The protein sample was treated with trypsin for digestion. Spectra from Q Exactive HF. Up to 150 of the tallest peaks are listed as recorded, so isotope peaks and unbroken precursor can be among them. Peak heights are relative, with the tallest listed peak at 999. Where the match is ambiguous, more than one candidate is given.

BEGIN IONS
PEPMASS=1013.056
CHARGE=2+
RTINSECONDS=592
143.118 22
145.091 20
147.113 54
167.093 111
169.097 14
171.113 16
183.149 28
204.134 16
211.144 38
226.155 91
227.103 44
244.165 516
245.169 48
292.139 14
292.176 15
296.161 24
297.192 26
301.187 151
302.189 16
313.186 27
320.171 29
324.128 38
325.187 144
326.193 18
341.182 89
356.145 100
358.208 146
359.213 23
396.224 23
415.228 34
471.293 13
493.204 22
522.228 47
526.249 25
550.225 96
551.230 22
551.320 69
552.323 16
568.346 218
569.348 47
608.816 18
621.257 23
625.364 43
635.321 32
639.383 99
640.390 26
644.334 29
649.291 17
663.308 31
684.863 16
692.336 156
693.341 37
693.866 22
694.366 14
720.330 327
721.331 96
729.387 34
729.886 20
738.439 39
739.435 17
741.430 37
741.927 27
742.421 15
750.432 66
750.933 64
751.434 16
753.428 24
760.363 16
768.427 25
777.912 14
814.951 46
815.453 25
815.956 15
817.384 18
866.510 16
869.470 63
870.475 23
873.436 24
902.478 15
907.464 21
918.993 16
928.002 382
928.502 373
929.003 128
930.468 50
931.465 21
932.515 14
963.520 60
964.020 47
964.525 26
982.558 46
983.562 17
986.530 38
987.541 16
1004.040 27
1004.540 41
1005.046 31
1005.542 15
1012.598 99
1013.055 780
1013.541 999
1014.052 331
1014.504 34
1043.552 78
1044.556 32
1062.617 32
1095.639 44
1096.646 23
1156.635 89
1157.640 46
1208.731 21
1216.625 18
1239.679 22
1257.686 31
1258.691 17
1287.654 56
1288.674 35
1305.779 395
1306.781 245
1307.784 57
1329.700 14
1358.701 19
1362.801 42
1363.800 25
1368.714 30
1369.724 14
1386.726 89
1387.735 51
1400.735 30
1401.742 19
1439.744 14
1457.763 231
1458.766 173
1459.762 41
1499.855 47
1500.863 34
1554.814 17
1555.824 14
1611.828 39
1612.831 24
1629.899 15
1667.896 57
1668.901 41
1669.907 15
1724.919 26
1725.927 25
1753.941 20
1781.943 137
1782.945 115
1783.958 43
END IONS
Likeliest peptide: VAPEEH[+57.0215]PILLTEAPLNPK
Chance of being right: 75%
Observed mass: 2024.097 Da
Identified fragments: y1 at 147.113; y2 at 244.165; y3 at 358.208; y4 at 471.293; y5 at 568.346; y6 at 639.383; y7 at 768.427; y8 at 869.470; y9 at 982.558; y10 at 1095.639; y11 at 1208.731; y12 at 1305.779; y13 at 1499.855; y13++ at 750.432; y14++ at 814.951; y16++ at 928.002; y17++ at 963.520; b2 at 171.113; b5 at 526.249; b6 at 720.330; b7 at 817.384; b8 at 930.468; b9 at 1043.552; b10 at 1156.635; b11 at 1257.686; b12 at 1386.726; b12++ at 693.866; b13 at 1457.763; b13++ at 729.387; b14 at 1554.814; b14++ at 777.912; b15 at 1667.896; b16 at 1781.943; y2-H2O at 226.155; y3-NH3 at 341.182; y5-NH3 at 551.320; y13-H2O++ at 741.430; y16-H2O++ at 918.993; b11-H2O at 1239.679; b12-H2O at 1368.714; b12-H2O++ at 684.863; b13-H2O at 1439.744; a2 at 143.118; a6 at 692.336; a8 at 902.478; a16 at 1753.941; prec-H2O++ at 1004.040; prec-NH3++ at 1004.540; prec++ at 1013.055; int(AP) at 169.097; int(PI-CO) at 183.149; int(PI) at 211.144; int(PE) at 227.103; int(H[+57.0215]P) at 292.139; int(EH[+57.0215]) at 324.128; int(PLN) at 325.187; int(PEE) at 356.145; int(APLN) at 396.224; int(PEEH[+57.0215]) at 550.225; int(PEEH[+57.0215]PI) at 760.363; y2 isotope at 245.169; int(PLN) isotope at 326.193; y3 isotope at 359.213; int(PEEH[+57.0215]) isotope at 551.230; y5-NH3 isotope at 552.323; y5 isotope at 569.348; y6 isotope at 640.390; a6 isotope at 693.341; b12++ isotope at 694.366; b6 isotope at 721.331; b13++ isotope at 729.886; y13-H2O++ isotope at 741.927; y13++ isotope at 750.933; y13++ 2nd isotope at 751.434; y14++ isotope at 815.453; y14++ 2nd isotope at 815.956; y8 isotope at 870.475; y16++ isotope at 928.502; y16++ 2nd isotope at 929.003; b8 isotope at 931.465; y17++ isotope at 964.020; y17++ 2nd isotope at 964.525; y9 isotope at 983.562; prec-NH3++ isotope at 1005.046; prec-NH3++ 2nd isotope at 1005.542; b9 isotope at 1044.556; y10 isotope at 1096.646; b10 isotope at 1157.640; b11 isotope at 1258.691; y12 isotope at 1306.781; y12 2nd isotope at 1307.784; b12-H2O isotope at 1369.724; b12 isotope at 1387.735; b13 isotope at 1458.766; b13 2nd isotope at 1459.762; y13 isotope at 1500.863; b14 isotope at 1555.824; b15 isotope at 1668.901; b15 2nd isotope at 1669.907; b16 isotope at 1782.945; b16 2nd isotope at 1783.958